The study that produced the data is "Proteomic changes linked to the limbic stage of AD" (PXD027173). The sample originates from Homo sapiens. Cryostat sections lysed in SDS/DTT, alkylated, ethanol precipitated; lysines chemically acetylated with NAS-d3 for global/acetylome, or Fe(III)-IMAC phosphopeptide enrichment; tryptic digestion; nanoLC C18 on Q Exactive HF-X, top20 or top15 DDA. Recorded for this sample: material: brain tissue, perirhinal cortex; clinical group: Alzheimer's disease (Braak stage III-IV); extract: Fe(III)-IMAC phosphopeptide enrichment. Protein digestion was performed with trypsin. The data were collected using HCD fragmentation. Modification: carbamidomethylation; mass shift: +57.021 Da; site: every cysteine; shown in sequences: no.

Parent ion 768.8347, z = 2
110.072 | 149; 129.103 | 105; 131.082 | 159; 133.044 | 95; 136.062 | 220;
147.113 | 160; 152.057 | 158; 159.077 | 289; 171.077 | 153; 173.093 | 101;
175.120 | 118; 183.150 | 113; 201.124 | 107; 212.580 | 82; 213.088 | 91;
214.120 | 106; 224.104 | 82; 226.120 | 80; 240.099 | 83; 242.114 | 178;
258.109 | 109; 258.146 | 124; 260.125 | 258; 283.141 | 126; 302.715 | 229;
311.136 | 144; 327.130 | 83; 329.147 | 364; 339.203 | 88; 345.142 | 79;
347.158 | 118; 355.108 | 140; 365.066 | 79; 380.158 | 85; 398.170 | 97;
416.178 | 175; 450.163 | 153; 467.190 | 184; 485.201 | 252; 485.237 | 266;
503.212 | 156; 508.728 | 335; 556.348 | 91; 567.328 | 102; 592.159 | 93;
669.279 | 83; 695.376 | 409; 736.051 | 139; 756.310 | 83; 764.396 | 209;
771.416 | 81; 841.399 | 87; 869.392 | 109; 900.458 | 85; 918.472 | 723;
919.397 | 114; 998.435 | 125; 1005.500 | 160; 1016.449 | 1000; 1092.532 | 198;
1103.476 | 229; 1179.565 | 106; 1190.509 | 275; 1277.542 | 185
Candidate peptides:
- SATSSSPGS[Phospho]PLHSLE - 50%
- SATSSSPGS[Phospho]PIHSLE - 50%
The sequence fits with Ile and with Leu.
Fragment annotation for the leading candidate: 110.072 imm. H, 131.082 a2, 159.077 b2, 173.093 int. AT, 201.124 int. SL, 242.114 b3-H2O, 260.125 b3, 329.147 b4-H2O, 347.158 b4, 416.178 b5-H2O, 485.237 y4, 503.212 b6-H2O, 508.728 y9 2+, 669.279 int. PGS[Phospho]PLH, 695.376 y6, 764.396 y7-H3PO4, 918.472 y9-H3PO4, 919.397 y8, 998.435 y9-H2O, 1005.500 y10-H3PO4, 1016.449 y9, 1092.532 y11-H3PO4, 1103.476 y10, 1179.565 y12-H3PO4, 1190.509 y11, 1277.542 y12